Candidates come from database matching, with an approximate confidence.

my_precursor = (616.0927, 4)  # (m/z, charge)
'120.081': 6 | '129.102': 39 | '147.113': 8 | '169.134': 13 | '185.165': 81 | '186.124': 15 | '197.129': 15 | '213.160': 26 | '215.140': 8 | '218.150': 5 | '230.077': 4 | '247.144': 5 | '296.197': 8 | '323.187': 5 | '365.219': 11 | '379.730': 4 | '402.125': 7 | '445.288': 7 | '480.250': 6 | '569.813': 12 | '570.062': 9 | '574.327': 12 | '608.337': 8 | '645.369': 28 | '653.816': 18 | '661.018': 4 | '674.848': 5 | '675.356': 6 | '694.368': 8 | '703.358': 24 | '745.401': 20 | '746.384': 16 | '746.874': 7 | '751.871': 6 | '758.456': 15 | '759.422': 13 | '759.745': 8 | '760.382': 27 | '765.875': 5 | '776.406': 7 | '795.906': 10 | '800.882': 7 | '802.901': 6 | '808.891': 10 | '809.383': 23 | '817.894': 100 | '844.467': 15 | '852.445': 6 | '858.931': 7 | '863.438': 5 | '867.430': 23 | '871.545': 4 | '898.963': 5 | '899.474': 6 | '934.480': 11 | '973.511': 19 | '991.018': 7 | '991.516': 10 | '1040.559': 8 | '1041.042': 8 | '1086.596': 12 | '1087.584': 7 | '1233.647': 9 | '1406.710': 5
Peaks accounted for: 129.102 = y1-H2O; 147.113 = y1; 186.124 = b2; 296.197 = PVV internal; 323.187 = y6 2+; 365.219 = b4-NH3; 379.730 = y7 2+; 445.288 = y4; 569.813 = y22 4+; 570.062 = y22 4+ 13C; 574.327 = y5; 608.337 = b13-H2O 2+; 645.369 = y6; 661.018 = y19 3+; 746.384 = b15 2+; 758.456 = y7; 759.422 = y22 3+; 760.382 = y14-H2O 2+; 795.906 = b16 2+; 852.445 = b17 2+; 863.438 = y16 2+; 871.545 = y8; 898.963 = y17 2+; 934.480 = y18 2+; 991.018 = y19 2+; 991.516 = y19 2+ 13C; 1040.559 = y20 2+; 1233.647 = b13
Peptide matches:
- GKPVVLAASTHDGEEVLIAEAARK (0.99)
Elemental formula: C107H181N31O35
Theoretical neutral mass: 2460.3336 Da
Explained intensity: 37%
Cleavages seen: 14 of 23
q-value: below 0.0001
From protein: 3-deoxy-D-manno-octulosonic acid transferase (Amuc_0474, B2UNU2)
Protein positions: 239-262
Species: Akkermansia muciniphila
Precursor neutral mass: 2460.342 Da
Further peaks fit a co-eluting peptide: LVDNGDFLEVHKDFAK/3 at m/z 616.32, with 213.160 = b2; 218.150 = y2; 745.401 = y6; 844.467 = y7; 973.511 = y8; 1086.596 = y9

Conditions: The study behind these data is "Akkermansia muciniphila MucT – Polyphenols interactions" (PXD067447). Sample: Akkermansia muciniphila ATCC BAA-835. Sample details: strain: MucT (ATCC BAA-835); material: cells; medium: basal medium; treatment: vehicle control; time: 21 h. Proteolytic enzyme: trypsin. For these measurements the instrument was Orbitrap Exploris 480 and fragmentation was done by HCD.